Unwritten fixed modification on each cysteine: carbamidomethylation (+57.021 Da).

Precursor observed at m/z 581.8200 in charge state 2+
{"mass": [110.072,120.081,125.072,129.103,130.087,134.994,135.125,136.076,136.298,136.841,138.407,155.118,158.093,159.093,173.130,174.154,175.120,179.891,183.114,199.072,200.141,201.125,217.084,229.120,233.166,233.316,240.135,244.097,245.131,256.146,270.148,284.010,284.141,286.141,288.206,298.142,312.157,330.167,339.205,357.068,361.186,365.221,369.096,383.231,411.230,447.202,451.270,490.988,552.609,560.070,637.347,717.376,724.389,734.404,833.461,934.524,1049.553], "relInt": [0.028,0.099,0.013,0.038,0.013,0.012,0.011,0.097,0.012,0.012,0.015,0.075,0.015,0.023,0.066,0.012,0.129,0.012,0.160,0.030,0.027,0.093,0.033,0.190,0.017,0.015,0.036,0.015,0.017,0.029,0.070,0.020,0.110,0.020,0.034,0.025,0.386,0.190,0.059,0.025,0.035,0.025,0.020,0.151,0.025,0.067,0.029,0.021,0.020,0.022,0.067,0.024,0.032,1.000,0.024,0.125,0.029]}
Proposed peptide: LDTVPWYLR
Conf.: secure
Mods: none; Chemical formula: C56H83N13O14; Matched intensity: 66%; Bond coverage: 8 of 8; Protein: GPI-anchor transamidase component PIGT (PIGT, Q969N2); Organism: Homo sapiens; Neutral mass: 1161.625 Da
Marked peaks: 175.120 y1+; 288.206 y2+; 451.270 y3+; 637.347 y4+; 734.404 y5+; 934.524 y7+; 1049.553 y8+; 229.120 b2+; 330.167 b3+; 158.093 y1-NH3+; 717.376 y5-NH3+; 312.157 b3-H2O+; 411.230 b4-H2O+; 201.125 a2+; 199.072 DT-H2O internal; 217.084 DT internal; 256.146 PW-CO internal; 284.141 PW internal; 136.076 immonium Y; 159.093 immonium W

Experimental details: In terms of species, the sample is from Homo sapiens. Precursor fragmentation: HCD.